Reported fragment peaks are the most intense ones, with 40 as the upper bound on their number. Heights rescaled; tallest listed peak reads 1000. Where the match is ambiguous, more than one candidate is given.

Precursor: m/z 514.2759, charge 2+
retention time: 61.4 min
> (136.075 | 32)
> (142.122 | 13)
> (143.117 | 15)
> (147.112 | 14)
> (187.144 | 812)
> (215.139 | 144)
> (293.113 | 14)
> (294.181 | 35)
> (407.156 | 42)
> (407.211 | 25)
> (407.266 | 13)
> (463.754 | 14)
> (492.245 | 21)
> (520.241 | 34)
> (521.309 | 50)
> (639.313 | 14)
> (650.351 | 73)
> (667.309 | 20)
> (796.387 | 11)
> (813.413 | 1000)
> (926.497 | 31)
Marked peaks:
y1 +K 147.11
y2 +F 294.18
y3 +L 407.27
y4 +N 521.31
y5 +E 650.35
y6 +Y 813.41
y6++ 407.21
y7 +I 926.50
y7++ 463.75
b2 +TI 215.14
y6-NH3 796.39
a2 187.14
internal YE 293.11
internal YEN 407.16
internal IYEN 520.24
Y immonium 136.08
Rank 1: TIYENLFK
How sure: 0.99
Mods: none; Molecular formula: C49H74N10O14; Theoretical neutral mass: 1026.5386 Da; Intensity explained: 97%; Bond coverage: 7 of 7; Residues whose order the peaks leave open: none

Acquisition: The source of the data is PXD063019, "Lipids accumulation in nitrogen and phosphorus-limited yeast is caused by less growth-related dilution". Organisms in this study: Yarrowia lipolytica and Rhodotorula toruloides. Conditions of this sample: strain: IFO0880; material: cells; method: label-free data-dependent acquisition, Orbitrap Fusion Lumos. Digestion of the proteins employed trypsin. Which fragmentation method? HCD.